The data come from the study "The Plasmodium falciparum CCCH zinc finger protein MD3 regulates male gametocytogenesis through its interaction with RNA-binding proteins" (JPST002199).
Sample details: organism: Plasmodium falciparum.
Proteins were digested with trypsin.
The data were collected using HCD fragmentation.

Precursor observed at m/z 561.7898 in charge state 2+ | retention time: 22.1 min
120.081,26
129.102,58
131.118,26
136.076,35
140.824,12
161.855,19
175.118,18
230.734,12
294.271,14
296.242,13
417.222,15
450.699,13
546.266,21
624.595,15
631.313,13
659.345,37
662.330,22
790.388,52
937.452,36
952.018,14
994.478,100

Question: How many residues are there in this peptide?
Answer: 9 amino acid residues.

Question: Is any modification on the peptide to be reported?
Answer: No, none.

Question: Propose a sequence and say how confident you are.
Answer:
#1 KGFMLEQNR, probability 99%

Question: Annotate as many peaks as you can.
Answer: y1 (175.118), y3 (417.222), y4 (546.266), y5 (659.345), y6 (790.388), y7 (937.452), y8 (994.478), immonium F (120.081)